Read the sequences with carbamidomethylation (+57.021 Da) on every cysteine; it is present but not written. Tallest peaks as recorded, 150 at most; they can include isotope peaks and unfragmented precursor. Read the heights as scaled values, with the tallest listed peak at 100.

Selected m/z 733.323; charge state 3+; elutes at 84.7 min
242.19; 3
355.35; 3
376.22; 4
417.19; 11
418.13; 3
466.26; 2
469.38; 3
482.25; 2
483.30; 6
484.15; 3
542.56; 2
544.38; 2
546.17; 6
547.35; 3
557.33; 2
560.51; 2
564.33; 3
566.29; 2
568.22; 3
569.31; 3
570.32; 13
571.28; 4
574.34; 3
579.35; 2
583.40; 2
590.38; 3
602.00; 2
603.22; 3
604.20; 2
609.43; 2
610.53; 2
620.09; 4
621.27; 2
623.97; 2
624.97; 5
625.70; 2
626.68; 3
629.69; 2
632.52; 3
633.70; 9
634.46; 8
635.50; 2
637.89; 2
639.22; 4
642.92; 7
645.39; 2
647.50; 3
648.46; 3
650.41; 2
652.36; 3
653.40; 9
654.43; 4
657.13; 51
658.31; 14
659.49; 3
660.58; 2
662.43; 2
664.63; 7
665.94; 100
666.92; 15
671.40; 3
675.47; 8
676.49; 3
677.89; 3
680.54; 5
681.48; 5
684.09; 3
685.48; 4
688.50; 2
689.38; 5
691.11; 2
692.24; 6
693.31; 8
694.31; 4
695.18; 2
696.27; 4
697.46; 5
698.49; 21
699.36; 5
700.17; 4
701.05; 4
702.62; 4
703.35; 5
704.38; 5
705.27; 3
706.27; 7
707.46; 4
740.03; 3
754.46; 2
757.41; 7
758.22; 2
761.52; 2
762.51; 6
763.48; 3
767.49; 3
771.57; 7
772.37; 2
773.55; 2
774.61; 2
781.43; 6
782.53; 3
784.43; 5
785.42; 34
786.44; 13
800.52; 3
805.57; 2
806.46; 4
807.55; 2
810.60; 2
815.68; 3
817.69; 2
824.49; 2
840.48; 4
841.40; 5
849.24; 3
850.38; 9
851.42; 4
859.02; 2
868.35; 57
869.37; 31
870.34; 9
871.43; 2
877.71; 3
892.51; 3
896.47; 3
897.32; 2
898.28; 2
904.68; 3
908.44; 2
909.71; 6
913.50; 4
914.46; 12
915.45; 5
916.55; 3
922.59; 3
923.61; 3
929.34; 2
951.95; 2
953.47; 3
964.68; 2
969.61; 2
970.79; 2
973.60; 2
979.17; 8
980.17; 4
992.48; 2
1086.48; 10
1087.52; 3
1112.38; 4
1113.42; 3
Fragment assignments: 570.32 y5, 785.42 y8, 914.46 y9, 1086.48 y11, 665.94 y13++, 868.35 b7, 1112.38 b9, 850.38 b7-H2O, 633.70 b11-H2O++, 698.49 b12-H2O++, 693.31 a6, 571.28 y5 13C, 786.44 y8 13C, 851.42 b7-H2O 13C, 869.37 b7 13C, 915.45 y9 13C, 1087.52 y11 13C, 1113.42 b9 13C
Peptide: YDHGTFFPM(+15.99)GDEGASSQIGR(+10.01) (very high, 99%)
Modified residues: oxidation on M9 and a heavy SILAC label on R20; Molecular formula: C88[13C]6H134N22[15N]4O33S; Theoretical neutral mass: 2196.9410 Da; Protein: Protein deacetylase HDAC6 (HDAC6, Q9UBN7); Residues: 674-693; Species: Homo sapiens; Residues the ladder does not order: Y1-F7, P8-M9, G10-D11, G13-S15, S16-R20

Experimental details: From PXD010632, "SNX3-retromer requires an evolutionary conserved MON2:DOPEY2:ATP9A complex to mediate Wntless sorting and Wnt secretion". The sample was sourced from Homo sapiens. The digesting enzyme was trypsin. MS2 spectra: CID, acquired on LTQ Orbitrap Velos. Low-resolution MS/MS; allow 0.5 m/z on fragment masses.